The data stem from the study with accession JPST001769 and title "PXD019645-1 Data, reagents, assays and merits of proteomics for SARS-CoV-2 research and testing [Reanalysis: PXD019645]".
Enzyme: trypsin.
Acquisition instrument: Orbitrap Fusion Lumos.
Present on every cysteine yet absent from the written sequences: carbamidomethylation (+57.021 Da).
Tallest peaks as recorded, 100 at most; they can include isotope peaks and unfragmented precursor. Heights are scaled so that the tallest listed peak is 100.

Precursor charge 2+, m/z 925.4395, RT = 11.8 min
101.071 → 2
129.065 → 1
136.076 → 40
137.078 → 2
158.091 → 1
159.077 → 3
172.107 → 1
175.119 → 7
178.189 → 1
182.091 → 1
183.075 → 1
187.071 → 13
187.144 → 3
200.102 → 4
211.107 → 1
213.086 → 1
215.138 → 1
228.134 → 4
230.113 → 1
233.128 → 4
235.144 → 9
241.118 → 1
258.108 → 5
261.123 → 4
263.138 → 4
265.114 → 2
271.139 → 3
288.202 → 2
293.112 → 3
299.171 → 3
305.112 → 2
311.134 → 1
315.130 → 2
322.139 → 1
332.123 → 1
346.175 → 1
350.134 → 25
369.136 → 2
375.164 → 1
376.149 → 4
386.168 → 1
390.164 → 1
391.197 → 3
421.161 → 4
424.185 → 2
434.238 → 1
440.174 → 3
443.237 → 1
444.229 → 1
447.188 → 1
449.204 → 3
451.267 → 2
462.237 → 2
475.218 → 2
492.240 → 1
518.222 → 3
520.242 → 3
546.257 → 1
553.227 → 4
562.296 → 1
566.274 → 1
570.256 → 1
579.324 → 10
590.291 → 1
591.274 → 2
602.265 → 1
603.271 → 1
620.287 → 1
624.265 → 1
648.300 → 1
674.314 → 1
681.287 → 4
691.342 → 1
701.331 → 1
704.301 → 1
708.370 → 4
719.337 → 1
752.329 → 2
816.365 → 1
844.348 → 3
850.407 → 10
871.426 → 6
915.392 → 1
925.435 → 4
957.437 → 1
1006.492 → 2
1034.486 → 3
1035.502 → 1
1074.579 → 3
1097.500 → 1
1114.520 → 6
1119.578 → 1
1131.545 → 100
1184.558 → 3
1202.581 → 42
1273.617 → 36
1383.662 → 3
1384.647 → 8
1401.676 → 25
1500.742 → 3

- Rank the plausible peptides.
  GEYVQAAPYYEQYLR
Probability: 99%

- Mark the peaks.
  175.12 = y1, 288.20 = y2, 451.27 = y3, 579.32 = y4, 708.37 = y5, 871.43 = y6, 1034.49 = y7, 1131.55 = y8, 566.27 = y8 2+, 1202.58 = y9, 1273.62 = y10, 1401.68 = y11, 1500.74 = y12, 187.07 = b2, 350.13 = b3, 449.20 = b4, 648.30 = b6, 719.34 = b7, 158.09 = y1-NH3, 434.24 = y3-NH3, 562.30 = y4-NH3, 691.34 = y5-NH3, 1114.52 = y8-NH3, 1383.66 = y11-H2O, 1384.65 = y11-NH3, 332.12 = b3-H2O, 159.08 = a2, 322.14 = a3, 925.44 = parent 2+, 172.11 = internal QA-CO, 200.10 = internal QA, 228.13 = internal VQ, 230.11 = internal EQ-CO, 233.13 = internal PY-CO, 235.14 = internal YV-CO, 258.11 = internal EQ, 261.12 = internal PY, 263.14 = internal YV, 271.14 = internal QAA, 293.11 = internal EY, 299.17 = internal VQA, 391.20 = internal YVQ, 424.19 = internal PYY, 462.24 = internal YVQA, 520.24 = internal EYVQ, 553.23 = internal PYYE, 681.29 = internal PYYEQ, 844.35 = internal PYYEQY, 101.07 = imm(Q), 136.08 = imm(Y), 137.08 = imm(Y) isotope

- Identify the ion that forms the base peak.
  For m/z 1131.545, the assignment is y8: the last 8 residues (PYYEQYLR), charge 1+.